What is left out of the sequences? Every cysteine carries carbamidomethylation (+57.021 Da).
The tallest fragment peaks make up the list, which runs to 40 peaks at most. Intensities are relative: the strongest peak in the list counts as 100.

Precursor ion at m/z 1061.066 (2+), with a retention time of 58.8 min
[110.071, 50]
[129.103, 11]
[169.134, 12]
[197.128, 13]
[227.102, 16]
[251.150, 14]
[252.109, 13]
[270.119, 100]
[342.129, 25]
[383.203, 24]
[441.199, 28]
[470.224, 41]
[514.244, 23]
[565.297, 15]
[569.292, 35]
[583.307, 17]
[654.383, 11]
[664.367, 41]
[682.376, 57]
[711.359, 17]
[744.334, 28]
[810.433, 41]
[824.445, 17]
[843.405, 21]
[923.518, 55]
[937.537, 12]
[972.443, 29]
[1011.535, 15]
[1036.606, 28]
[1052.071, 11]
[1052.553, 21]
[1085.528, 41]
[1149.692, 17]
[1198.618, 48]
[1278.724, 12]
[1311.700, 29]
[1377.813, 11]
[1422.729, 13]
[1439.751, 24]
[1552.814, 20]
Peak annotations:
Imm-H: 110.071
a2: 169.134
b2: 197.128
internal-PE: 227.102
internal-LH: 251.150
y2-H2O: 252.109
y2: 270.119
internal-PED: 342.129
y3: 383.203
b4: 441.199
internal-PEDK: 470.224
y4: 514.244
b5: 569.292
internal-PEDKL: 583.307
a6: 654.383
b6-H2O: 664.367
b6: 682.376
y6: 744.334
b7: 810.433
y7: 843.405
b8: 923.518
y8: 972.443
y17++: 1011.535
b9: 1036.606
p-H2O++: 1052.071
p-NH3++: 1052.553
y9: 1085.528
b10: 1149.692
y10: 1198.618
b11: 1278.724
y11: 1311.700
b12: 1377.813
y12-NH3: 1422.729
y12: 1439.751
y13: 1552.814
Proposed peptide: VPEDKLQIIIEVTEMLHN (99%)
PTMs: none | Cleavages seen: 14 of 17 | From protein: Geranylgeranyl pyrophosphate synthase (GGPS1, O95749) | Protein positions: 41-58 | Order not fixed by the main ion series: E3-D4, T13-E14, H17-N18

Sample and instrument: Sampled organism(s): Homo sapiens. The spectra were recorded with HCD fragmentation.